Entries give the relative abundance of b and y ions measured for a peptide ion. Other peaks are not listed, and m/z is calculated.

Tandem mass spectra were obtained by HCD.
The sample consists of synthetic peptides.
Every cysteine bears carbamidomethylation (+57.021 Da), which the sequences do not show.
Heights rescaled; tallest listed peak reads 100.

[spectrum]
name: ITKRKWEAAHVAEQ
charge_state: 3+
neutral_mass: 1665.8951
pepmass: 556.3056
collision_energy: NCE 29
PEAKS
611.346 ... 100.0 "b10^2" | 147.076 ... 87.0 "y1" |
760.920 ... 83.0 "b13^2" | 696.399 ... 75.0 "b12^2" |
660.880 ... 63.0 "b11^2" | 777.413 ... 19.0 "y13^2" |
276.119 ... 15.0 "y2" | 726.889 ... 11.0 "y12^2" |
471.780 ... 9.0 "b7^2" | 347.156 ... 8.0 "y3" |
407.258 ... 7.0 "b6^2" | 542.817 ... 6.0 "b9^2" |
215.139 ... 5.0 "b2" | 507.298 ... 4.0 "b8^2" |
314.219 ... 3.0 "b5^2" | 446.225 ... 3.0 "y4" |
627.430 ... 3.0 "b5" | 725.358 ... 3.0 "y7" |
1084.626 ... 3.0 "b9" | 583.283 ... 2.0 "y5" |
662.841 ... 2.0 "y11^2" | 854.400 ... 2.0 "y8" |
1013.589 ... 1.0 "b8"

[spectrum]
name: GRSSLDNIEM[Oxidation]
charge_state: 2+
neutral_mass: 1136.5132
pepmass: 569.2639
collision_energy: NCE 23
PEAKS
972.474 ... 100.0 "b9" | 843.432 ... 78.0 "b8" |
166.053 ... 75.0 "y1" | 295.096 ... 38.0 "y2" |
730.348 ... 22.0 "b7" | 486.741 ... 10.0 "b9^2" |
422.220 ... 8.0 "b8^2" | 616.305 ... 8.0 "b6" |
501.278 ... 7.0 "b5" | 522.223 ... 3.0 "y4" |
637.250 ... 3.0 "y5" | 365.678 ... 2.0 "b7^2" |
214.130 ... 1.0 "b2"

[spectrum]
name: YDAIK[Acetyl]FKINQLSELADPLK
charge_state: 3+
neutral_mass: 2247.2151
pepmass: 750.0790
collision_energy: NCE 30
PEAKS
872.472 ... 100.0 "y8" | 357.250 ... 86.0 "y3" |
893.509 ... 84.0 "y15^2" | 279.098 ... 73.0 "b2" |
350.135 ... 73.0 "b3" | 985.556 ... 71.0 "y9" |
808.456 ... 35.0 "y14^2" | 656.398 ... 25.0 "y6" |
785.440 ... 25.0 "y7" | 950.051 ... 25.0 "y16^2" |
543.314 ... 18.0 "y5" | 1043.083 ... 18.0 "y18^2" |
734.922 ... 17.0 "y13^2" | 147.113 ... 15.0 "y1" |
472.277 ... 15.0 "y4" | 1227.658 ... 15.0 "y11" |
632.340 ... 14.0 "b10^2" | 633.324 ... 12.0 "b5" |
1340.742 ... 11.0 "y12" | 463.219 ... 9.0 "b4" |
1021.572 ... 9.0 "b8" | 780.393 ... 8.0 "b6" |
1113.615 ... 7.0 "y10" | 1135.615 ... 6.0 "b9" |
1263.673 ... 5.0 "b10" | 260.197 ... 4.0 "y2" |
688.882 ... 4.0 "b11^2" | 614.333 ... 3.0 "y11^2" |
1468.837 ... 3.0 "y13" | 568.311 ... 2.0 "b9^2" |
732.398 ... 2.0 "b12^2" | 908.488 ... 2.0 "b7" |
1615.905 ... 2.0 "y14" | 557.311 ... 1.0 "y10^2"

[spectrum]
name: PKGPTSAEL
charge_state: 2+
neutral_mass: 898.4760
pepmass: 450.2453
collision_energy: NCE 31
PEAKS
132.102 ... 100.0 "y1" | 768.389 ... 78.0 "b8" |
639.346 ... 68.0 "b7" | 226.155 ... 27.0 "b2" |
568.309 ... 20.0 "b6" | 481.277 ... 12.0 "b5" |
384.698 ... 8.0 "b8^2" | 802.430 ... 7.0 "y8" |
320.177 ... 6.0 "b7^2" | 261.145 ... 5.0 "y2" |
283.176 ... 4.0 "b3" | 284.658 ... 3.0 "b6^2"

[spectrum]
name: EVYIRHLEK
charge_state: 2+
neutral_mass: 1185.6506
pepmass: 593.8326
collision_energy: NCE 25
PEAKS
520.780 ... 100.0 "b8^2" | 479.777 ... 75.0 "y7^2" |
958.547 ... 68.0 "y7" | 1040.552 ... 55.0 "b8" |
911.510 ... 54.0 "b7" | 529.311 ... 45.0 "y8^2" |
147.113 ... 38.0 "y1" | 276.155 ... 38.0 "y2" |
229.118 ... 30.0 "b2" | 682.399 ... 27.0 "y5" |
795.484 ... 25.0 "y6" | 798.426 ... 20.0 "b6" |
389.239 ... 19.0 "y3" | 392.182 ... 18.0 "b3" |
661.367 ... 18.0 "b5" | 526.298 ... 12.0 "y4" |
456.259 ... 11.0 "b7^2" | 399.716 ... 4.0 "b6^2"

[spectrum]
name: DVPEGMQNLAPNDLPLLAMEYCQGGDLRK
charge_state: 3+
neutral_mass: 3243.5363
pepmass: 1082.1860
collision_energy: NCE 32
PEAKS
1095.538 ... 100.0 "y19^2" | 1096.520 ... 76.0 "y9" |
1131.056 ... 51.0 "y20^2" | 875.934 ... 49.0 "y15^2" |
416.298 ... 37.0 "y3" | 1427.641 ... 36.0 "y12" |
1750.861 ... 35.0 "y15" | 1356.604 ... 29.0 "y11" |
933.457 ... 23.0 "y8" | 1225.563 ... 23.0 "y10" |
645.368 ... 17.0 "y6" | 932.476 ... 15.0 "y16^2" |
1540.725 ... 14.0 "y13" | 1244.620 ... 13.0 "y22^2" |
714.324 ... 10.0 "y12^2" | 770.866 ... 9.0 "y13^2" |
773.426 ... 9.0 "y7" | 1187.598 ... 9.0 "y21^2" |
678.805 ... 8.0 "y11^2" | 498.219 ... 7.0 "b5" |
984.445 ... 7.0 "b9" | 548.764 ... 6.0 "y9^2" |
613.285 ... 6.0 "y10^2" | 1055.483 ... 6.0 "b10" |
1308.649 ... 6.0 "y23^2" | 215.103 ... 5.0 "b2" |
303.214 ... 5.0 "y2" | 467.232 ... 5.0 "y8^2" |
629.260 ... 5.0 "b6" | 989.990 ... 5.0 "y17^2" |
1402.680 ... 5.0 "y25^2" | 588.346 ... 4.0 "y5" |
1653.809 ... 4.0 "y14" | 147.113 ... 3.0 "y1" |
757.319 ... 3.0 "b7" | 871.361 ... 3.0 "b8" |
1047.011 ... 3.0 "y18^2" | 1515.728 ... 3.0 "y27^2" |
1863.946 ... 3.0 "y16" | 312.155 ... 2.0 "b3" |
531.325 ... 2.0 "y4" | 827.408 ... 2.0 "y14^2" |
1374.169 ... 1.0 "y24^2" | 1467.201 ... 1.0 "y26^2"

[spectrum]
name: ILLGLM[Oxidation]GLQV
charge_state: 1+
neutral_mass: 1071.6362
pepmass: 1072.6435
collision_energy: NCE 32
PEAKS
714.422 ... 100.0 "b7" | 397.281 ... 81.0 "b4" |
563.286 ... 44.0 "y5" | 510.365 ... 39.0 "b5" |
246.145 ... 37.0 "y2" | 827.506 ... 37.0 "b8" |
227.175 ... 32.0 "b2" | 657.400 ... 29.0 "b6" |
846.475 ... 26.0 "y8" | 955.565 ... 23.0 "b9" |
733.391 ... 13.0 "y7" | 959.559 ... 10.0 "y9" |
676.370 ... 9.0 "y6" | 359.229 ... 7.0 "y3"